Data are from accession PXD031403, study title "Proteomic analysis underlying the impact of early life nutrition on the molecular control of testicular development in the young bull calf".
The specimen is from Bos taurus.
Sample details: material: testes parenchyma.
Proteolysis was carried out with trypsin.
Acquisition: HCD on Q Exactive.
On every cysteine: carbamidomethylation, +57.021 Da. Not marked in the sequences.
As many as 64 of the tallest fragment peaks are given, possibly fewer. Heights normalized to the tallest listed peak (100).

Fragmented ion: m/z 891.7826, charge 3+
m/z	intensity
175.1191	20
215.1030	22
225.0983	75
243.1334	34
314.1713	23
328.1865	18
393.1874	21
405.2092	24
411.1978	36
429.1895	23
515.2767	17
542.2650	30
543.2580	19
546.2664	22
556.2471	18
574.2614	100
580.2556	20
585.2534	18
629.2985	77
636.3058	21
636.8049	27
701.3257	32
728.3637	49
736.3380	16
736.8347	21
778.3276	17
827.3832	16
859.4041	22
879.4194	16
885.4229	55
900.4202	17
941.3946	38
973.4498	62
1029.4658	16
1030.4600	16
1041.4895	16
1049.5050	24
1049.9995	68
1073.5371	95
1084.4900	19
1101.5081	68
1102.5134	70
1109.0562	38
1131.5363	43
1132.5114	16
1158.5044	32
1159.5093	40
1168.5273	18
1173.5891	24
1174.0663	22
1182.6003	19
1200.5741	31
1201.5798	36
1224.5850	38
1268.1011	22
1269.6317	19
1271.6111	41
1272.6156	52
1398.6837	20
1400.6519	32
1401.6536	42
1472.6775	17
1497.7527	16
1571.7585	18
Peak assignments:
1182.6003 y11
1269.6317 y12 +S
1398.6837 y13 +E
1497.7527 y14 +V
1073.5371 y20++
1109.0562 y21++ +A
215.1030 b2 +VD
328.1865 b3 +L
Sequence: VDLEAPSLDVHVESPDVNIEGPDVK, very likely, 90%
Elemental formula: C116H185N29O43
Precursor mass error: +2.9 ppm
Explained intensity: 12%
Backbone bonds with an ion: 8 of 24
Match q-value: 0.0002
Measured neutral mass: 2672.326 Da
Order not shown by the fragments: V1-D2, P6-H11, P15-K25
Further peaks fit a co-eluting peptide: HSSVYPTQEELEAVQNMVSHTER (3+, m/z 891.09): y1 175.1191, b2 225.0983, y3 405.2092, b4 411.1978, y4 542.2650, b5 574.2614, y5 629.2985, y6 728.3637, y7 859.4041, b8 900.4202, y8 973.4498, b9 1029.4658, y9 1101.5081, b10 1158.5044, y10 1200.5741, y11 1271.6111, y12 1400.6519